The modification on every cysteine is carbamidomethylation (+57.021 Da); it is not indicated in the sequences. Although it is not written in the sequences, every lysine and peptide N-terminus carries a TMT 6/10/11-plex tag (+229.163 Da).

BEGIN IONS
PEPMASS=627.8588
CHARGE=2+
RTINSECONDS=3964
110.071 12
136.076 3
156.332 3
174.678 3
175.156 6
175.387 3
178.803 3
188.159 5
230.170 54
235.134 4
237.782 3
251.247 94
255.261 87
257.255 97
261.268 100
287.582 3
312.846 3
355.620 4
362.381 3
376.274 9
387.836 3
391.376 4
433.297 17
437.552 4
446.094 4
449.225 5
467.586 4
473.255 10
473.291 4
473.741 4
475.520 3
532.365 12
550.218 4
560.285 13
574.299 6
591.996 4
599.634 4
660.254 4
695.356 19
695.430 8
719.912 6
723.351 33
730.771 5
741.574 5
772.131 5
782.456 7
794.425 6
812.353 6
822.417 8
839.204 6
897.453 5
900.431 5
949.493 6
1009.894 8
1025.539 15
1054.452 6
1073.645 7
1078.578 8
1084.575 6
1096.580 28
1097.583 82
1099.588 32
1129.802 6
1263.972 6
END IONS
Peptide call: GGESYVGK
Confidence in the match: 0.90
Next best: none
PTMs: only the fixed ones; Monoisotopic mass: 1253.7021 Da; Precursor mass error: +0.7 ppm; Matched intensity: 21%; Backbone bonds with an ion: 5 of 7; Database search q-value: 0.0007; Protein match: Tubby-like protein (MGAL_10B039785, A0A8B6G6E4); Residues: 368-375; Taxon: Mytilus galloprovincialis; Precursor neutral mass: 1253.703 Da; Order taken from the database: G1-E3
Assignments:
ion	m/z
y1	376.274
y2	433.297
y3	532.365
y4	695.430
y5	782.456
b3	473.255
b4	560.285
b5	723.351
b6	822.417
a5	695.356
a6	794.425
immonium Y	136.076
intact tag	230.170

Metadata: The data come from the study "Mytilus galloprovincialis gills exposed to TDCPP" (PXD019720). Sample species: Mytilus galloprovincialis. The sample: run type: fraction series; material: gills; mixed conditions: control, solvent control (acetone) and TDCPP 10 µg/L at 7 and 28 days; extract: high pH reversed-phase peptide fraction; fraction: fraction 3. Enzymatic digestion was performed using trypsin. Measured on LTQ Orbitrap Elite.